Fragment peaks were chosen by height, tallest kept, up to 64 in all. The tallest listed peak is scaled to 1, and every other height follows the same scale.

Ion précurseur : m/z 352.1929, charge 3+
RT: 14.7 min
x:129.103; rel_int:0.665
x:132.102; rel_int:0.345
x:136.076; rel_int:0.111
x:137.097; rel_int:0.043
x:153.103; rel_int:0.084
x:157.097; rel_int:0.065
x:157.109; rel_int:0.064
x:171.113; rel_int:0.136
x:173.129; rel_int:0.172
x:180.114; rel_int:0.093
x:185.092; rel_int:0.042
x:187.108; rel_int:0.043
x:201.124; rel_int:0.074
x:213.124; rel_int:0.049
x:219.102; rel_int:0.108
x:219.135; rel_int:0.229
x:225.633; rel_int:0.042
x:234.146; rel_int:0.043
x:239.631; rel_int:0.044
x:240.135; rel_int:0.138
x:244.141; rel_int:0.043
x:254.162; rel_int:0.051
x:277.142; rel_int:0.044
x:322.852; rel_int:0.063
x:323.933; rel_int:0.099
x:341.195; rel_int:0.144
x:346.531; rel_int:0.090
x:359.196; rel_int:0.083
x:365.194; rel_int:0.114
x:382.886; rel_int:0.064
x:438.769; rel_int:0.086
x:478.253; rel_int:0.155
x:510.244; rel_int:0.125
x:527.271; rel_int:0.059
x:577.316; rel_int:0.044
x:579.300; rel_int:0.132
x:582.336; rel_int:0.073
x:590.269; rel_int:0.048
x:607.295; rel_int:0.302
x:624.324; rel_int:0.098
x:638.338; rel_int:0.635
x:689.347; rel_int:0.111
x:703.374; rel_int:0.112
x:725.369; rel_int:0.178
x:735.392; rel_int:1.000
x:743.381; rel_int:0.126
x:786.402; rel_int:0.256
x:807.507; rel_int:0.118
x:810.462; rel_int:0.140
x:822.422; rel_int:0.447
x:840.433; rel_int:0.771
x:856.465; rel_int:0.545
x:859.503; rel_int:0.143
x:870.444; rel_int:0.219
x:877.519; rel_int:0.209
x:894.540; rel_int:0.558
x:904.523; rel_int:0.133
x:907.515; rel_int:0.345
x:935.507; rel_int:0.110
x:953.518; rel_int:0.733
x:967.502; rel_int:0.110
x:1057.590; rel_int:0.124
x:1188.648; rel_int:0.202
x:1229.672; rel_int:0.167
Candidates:
* TPSRHEKSL - very strong
Chemical formula: C44H75N15O15 | Intensity explained: 19% | Bonds covered: 5 of 8 | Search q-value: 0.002 | Protein match: Transcription factor E2F4 (E2F4, Q16254) | Location: 14-22 | Residues whose order the peaks leave open: S3-H5, E6-K7
Interpreted peaks: 132.102 = y1 +L, 219.135 = y2 +S, 856.465 = y7, 953.518 = y8 +P, 579.300 = b5, 201.124 = y2-H2O, 935.507 = y8-H2O, 171.113 = a2

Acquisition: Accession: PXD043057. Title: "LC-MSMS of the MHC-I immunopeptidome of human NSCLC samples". The specimen is from Homo sapiens. Conditions of this sample: material: lung tumor tissue; clinical group: non-small cell lung carcinoma; extract: MHC class I immunoprecipitation (W6/32), eluted peptides. Keep in mind that nobody digested this sample with a protease before measuring it. Instrument used: orbitrap.